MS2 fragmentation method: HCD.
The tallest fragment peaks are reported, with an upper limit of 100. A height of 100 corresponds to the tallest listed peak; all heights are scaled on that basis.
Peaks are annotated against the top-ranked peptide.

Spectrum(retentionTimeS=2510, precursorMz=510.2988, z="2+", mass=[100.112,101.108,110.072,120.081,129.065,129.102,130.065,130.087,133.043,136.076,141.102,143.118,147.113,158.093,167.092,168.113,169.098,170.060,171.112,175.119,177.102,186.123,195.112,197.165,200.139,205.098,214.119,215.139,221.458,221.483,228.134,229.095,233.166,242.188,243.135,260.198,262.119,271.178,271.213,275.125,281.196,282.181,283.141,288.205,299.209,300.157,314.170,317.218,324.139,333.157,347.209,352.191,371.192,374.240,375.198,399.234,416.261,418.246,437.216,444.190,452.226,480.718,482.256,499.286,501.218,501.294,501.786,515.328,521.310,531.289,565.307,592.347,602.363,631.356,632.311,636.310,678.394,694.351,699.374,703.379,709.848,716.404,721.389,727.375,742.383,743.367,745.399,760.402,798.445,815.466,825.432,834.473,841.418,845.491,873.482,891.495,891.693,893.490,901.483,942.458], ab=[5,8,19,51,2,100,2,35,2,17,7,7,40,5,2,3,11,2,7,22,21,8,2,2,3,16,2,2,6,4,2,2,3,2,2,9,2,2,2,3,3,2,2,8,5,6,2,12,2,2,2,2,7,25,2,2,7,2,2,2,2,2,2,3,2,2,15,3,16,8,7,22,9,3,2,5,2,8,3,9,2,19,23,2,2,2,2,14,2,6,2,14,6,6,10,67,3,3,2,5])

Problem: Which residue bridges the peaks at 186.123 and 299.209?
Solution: Spacing 113.086 -> leucine or isoleucine (L/I), residue mass 113.084.

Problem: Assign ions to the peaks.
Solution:
147.113	y1
260.198	y2
317.218	y3
374.240	y4
521.310	y5
592.347	y6
721.389	y7
834.473	y8
891.495	y9
186.123	b2
299.209	b3
499.286	b5
703.379	b7
352.191	b7 2+
760.402	b8
873.482	b9
129.102	y1-H2O
130.087	y1-NH3
242.188	y2-H2O
168.113	b2-H2O
169.098	b2-NH3
281.196	b3-H2O
282.181	b3-NH3
482.256	b5-NH3
742.383	b8-H2O
743.367	b8-NH3
101.108	a1
271.213	a3
845.491	a9
501.294	parent-H2O 2+
501.786	parent-NH3 2+
143.118	internal GL-CO
171.112	internal GL
177.102	internal FG-CO
205.098	internal FG
215.139	internal LE-CO
228.134	internal GGL
243.135	internal LE
262.119	internal FGG
300.157	internal GLE
314.170	internal LEA
333.157	internal AFGG
371.192	internal GLEA
120.081	imm. F

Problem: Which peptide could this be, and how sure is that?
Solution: KGLEAFGGLK
Probability: 99%